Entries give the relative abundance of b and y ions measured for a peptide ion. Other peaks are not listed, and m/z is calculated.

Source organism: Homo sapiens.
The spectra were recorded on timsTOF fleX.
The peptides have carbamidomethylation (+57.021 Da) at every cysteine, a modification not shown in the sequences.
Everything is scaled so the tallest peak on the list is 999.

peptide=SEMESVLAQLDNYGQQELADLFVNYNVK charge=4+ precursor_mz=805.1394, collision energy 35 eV
* [360.22,638] [y3]
* [442.24,924] [y7(2+)]
* [477.16,999] [b4]
* [637.33,244] [y5]
* [648.35,404] [y11(2+)]
* [663.27,797] [b6]
* [736.40,967] [y6]
* [776.35,595] [b7]
* [883.47,850] [y7]
* [975.45,531] [b9]
* [1111.58,415] [y9]
* [1182.62,754] [y10]

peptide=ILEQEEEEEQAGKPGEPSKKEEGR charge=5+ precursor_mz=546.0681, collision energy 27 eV
* [227.18,464] [b2]
* [356.22,310] [b3]
* [373.71,190] [y6(2+)]
* [465.75,999] [y8(2+)]
* [490.23,506] [y4]
* [530.28,520] [y9(2+)]
* [607.31,957] [y11(2+)]
* [613.32,781] [b5]
* [618.32,338] [y5]
* [699.87,485] [y13(2+)]
* [735.39,584] [y14(2+)]
* [742.36,422] [b6]
* [799.42,148] [y15(2+)]
* [833.45,70] [y7]
* [863.94,619] [y16(2+)]
* [871.40,654] [b7]
* [930.50,289] [y8]
* [1000.45,176] [b8]

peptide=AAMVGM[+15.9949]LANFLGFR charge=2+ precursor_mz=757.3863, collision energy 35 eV
* [274.12,544] [b3]
* [322.19,333] [y2]
* [373.19,505] [b4]
* [379.21,505] [y3]
* [430.21,300] [b5]
* [492.29,666] [y4]
* [577.25,300] [b6]
* [639.36,644] [y5]
* [690.33,294] [b7]
* [753.40,971] [y6]
* [761.37,500] [b8]
* [824.44,539] [y7]
* [875.41,494] [b9]
* [937.53,999] [y8]
* [1022.48,333] [b10]
* [1084.56,333] [y9]
* [1135.56,439] [b11]
* [1141.58,394] [y10]
* [1240.65,122] [y11]
* [1371.69,294] [y12]

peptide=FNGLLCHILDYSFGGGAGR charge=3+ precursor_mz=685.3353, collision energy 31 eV
* [319.14,630] [b3]
* [417.22,541] [y5]
* [432.22,369] [b4]
* [474.24,535] [y6]
* [545.31,401] [b5]
* [592.30,484] [b10(2+)]
* [621.31,484] [y7]
* [673.83,656] [b11(2+)]
* [708.34,999] [y8]
* [811.89,668] [y15(2+)]
* [842.40,305] [b7]
* [871.41,407] [y9]
* [896.94,344] [y17(2+)]
* [953.97,471] [y18(2+)]
* [955.48,395] [b8]
* [986.43,267] [y10]
* [1068.57,579] [b9]
* [1099.52,242] [y11]
* [1433.69,356] [b12]

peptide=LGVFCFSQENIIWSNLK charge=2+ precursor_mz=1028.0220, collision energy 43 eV
* [270.18,709] [b3]
* [417.25,697] [b4]
* [461.27,801] [y4]
* [577.28,976] [b5]
* [647.35,244] [y5]
* [724.35,767] [b6]
* [760.44,116] [y6]
* [811.38,895] [b7]
* [873.52,325] [y7]
* [939.44,325] [b8]
* [987.56,314] [y8]
* [1068.48,325] [b9]
* [1116.60,290] [y9]
* [1182.52,743] [b10]
* [1244.66,511] [y10]
* [1295.61,546] [b11]
* [1331.70,999] [y11]
* [1594.77,500] [b13]

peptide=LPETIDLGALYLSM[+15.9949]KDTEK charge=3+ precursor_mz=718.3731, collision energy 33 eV
* [441.23,819] [b4]
* [554.32,333] [b5]
* [657.83,288] [y11(2+)]
* [669.35,594] [b6]
* [767.36,459] [y6]
* [782.43,522] [b7]
* [800.40,468] [y14(2+)]
* [854.39,513] [y7]
* [856.94,999] [y15(2+)]
* [907.47,351] [y16(2+)]
* [971.99,711] [y17(2+)]
* [1020.51,693] [y18(2+)]
* [1023.57,369] [b10]
* [1186.64,432] [b11]